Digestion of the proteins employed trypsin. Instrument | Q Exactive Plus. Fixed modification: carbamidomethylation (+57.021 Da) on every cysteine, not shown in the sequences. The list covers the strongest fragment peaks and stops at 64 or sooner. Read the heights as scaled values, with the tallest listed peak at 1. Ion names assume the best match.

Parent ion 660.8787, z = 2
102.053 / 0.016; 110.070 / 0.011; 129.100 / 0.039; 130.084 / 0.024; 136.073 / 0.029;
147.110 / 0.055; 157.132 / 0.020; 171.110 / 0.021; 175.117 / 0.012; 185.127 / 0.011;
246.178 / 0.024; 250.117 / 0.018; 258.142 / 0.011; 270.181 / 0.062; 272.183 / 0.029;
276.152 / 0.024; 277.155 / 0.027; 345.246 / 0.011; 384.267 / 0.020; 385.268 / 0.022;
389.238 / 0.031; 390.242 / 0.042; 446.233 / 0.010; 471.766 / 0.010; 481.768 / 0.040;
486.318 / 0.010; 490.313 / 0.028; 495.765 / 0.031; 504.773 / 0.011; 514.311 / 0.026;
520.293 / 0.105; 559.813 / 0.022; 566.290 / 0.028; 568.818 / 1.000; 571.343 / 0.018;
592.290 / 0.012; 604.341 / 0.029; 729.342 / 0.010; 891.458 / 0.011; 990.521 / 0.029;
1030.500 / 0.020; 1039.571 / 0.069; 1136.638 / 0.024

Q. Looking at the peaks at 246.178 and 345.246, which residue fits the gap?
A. Delta = 99.068; match: valine (V) (residue mass 99.068).

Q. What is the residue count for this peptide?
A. 12 residues long.

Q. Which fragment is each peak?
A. 102.053 = imm E | 130.084 = y1-17 | 147.110 = y1 | 157.132 = a2 | 185.127 = b2 | 246.178 = y2 | 258.142 = internal-EK | 345.246 = y3 | 471.766 = y8^2+ | 520.293 = y9^2+ | 559.813 = y10-18^2+ | 566.290 = internal-PPNEK | 568.818 = y10^2+ | 571.343 = y5 | 604.341 = y11^2+ | 1039.571 = y9 | 1136.638 = y10

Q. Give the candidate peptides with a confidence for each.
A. LAPPNEKPEVVK, 99%